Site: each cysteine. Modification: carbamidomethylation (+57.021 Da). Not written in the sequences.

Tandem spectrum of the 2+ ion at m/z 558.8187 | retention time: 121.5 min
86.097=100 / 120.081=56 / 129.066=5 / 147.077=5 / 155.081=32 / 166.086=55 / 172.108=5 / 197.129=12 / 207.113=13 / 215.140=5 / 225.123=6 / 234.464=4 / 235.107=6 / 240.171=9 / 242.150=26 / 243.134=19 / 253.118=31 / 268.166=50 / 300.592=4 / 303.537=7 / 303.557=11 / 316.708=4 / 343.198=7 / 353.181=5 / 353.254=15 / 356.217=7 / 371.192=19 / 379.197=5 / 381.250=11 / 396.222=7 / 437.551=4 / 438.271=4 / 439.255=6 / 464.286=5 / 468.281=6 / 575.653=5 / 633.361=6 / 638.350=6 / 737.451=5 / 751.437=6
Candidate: GAIELPGLLSF
How sure: 99%
Mods: none | Theoretical neutral mass: 1115.6227 Da | Error: +0.2 ppm | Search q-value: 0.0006 | Measured neutral mass: 1115.623 Da | Peptide ends: one end was not made by the enzyme | Order not fixed by the main ion series: G1-A2, P6-G7
Annotation: L/I immonium = 86.097; F immonium = 120.081; b2 = 129.066; int(PG) = 155.081; y1 = 166.086; int(IE-CO) = 215.140; int(IE-H2O) = 225.123; y2-H2O = 235.107; b3 = 242.150; int(IE) = 243.134; y2 = 253.118; int(LPG) = 268.166; a4 = 343.198; b4-H2O = 353.181; int(IEL) = 356.217; b4 = 371.192; int(LPGL) = 381.250; int(PGLLS) = 468.281; y6 = 633.361; b7 = 638.350; b8 = 751.437

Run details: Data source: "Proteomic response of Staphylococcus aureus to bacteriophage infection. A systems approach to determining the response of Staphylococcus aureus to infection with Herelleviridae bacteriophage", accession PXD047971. The sample analysed here came from Staphylococcus aureus. Sample conditions: strain: SA191REV (sequence type 239); material: cells; medium: LB. Digestion was done with trypsin. Instrument | Q Exactive HF.